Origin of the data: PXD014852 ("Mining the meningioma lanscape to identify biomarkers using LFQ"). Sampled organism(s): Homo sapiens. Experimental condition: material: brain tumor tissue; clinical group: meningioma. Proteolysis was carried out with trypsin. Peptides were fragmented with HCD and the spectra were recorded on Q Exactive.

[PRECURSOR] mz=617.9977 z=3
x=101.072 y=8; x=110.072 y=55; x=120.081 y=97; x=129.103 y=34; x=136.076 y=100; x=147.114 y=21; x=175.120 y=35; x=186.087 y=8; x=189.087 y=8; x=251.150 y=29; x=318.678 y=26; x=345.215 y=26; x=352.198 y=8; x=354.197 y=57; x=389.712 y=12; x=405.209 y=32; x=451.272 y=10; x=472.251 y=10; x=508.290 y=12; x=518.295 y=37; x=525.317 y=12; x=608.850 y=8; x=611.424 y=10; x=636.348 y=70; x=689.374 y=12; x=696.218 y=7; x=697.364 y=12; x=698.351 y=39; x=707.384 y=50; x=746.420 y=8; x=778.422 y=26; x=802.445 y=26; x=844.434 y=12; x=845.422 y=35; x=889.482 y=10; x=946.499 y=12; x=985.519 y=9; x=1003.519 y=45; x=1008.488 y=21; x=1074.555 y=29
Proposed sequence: HLTVGQAAAGGSGNLLTER
Probability: 99%
Mods: none | Formula: C77H130N26O27 | Error: +6.1 ppm | Cleavages seen: 14 of 18 | Protein match: Plakophilin-2 (PKP2, Q99959) | Position in protein: 318-336 | Cleavage: one end was not made by the enzyme
Fragment annotation:
175.120: y1
405.209: y3
518.295: y4
802.445: y7
889.482: y8
946.499: y9
1003.519: y10
1074.555: y11
251.150: b2
352.198: b3
451.272: b4
508.290: b5
636.348: b6
318.678: b6++
707.384: b7
354.197: b7++
778.422: b8
389.712: b8++
985.519: y10-H2O
689.374: b7-H2O
186.087: GQ internal
101.072: immonium Q
110.072: immonium H